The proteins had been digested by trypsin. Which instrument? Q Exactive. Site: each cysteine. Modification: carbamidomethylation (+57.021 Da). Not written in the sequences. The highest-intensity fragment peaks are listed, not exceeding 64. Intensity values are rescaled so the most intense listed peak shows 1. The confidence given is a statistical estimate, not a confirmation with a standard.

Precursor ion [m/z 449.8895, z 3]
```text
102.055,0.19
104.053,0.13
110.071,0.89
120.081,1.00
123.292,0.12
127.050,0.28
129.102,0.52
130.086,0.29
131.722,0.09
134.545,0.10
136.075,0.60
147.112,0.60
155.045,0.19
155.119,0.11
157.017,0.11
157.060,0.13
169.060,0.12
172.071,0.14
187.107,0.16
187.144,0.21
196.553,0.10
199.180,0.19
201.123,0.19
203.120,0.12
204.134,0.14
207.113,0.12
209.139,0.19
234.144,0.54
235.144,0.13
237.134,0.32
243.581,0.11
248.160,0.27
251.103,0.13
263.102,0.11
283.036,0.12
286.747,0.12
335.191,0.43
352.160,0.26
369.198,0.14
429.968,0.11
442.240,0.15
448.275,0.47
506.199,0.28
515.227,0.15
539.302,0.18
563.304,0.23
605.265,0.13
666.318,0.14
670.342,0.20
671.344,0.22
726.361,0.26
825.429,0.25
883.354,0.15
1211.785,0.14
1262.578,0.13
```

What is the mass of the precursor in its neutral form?
Take the m/z, subtract 1.00728, multiply what remains by 3, and you get 1346.647 Da.

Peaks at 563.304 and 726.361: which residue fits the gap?
Subtraction gives 163.057, which matches the residue mass of tyrosine (Y) (163.063).

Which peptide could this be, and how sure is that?
  GNDVHVYDISTK: confident

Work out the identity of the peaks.
y1 (147.112), y2 (248.160), y3 (335.191), y4 (448.275), y5 (563.304), y6 (726.361), y7 (825.429), b2 (172.071), y1-H2O (129.102), y1-NH3 (130.086), b2-NH3 (155.045), b5-NH3 (506.199), b6-NH3 (605.265), b8-NH3 (883.354), internal IS (201.123), internal VH-CO (209.139), internal VH (237.134), internal DVH (352.160), internal HVYD (515.227), Imm-H (110.071), Imm-Y (136.075)

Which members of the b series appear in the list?
b2.

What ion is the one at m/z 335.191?
m/z: 335.191 | Ion: y3 | Description: the last 3 residues (STK), charge 1+

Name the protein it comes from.
Hemopexin (hpxb, A0A671UCQ0), residues 165 to 176.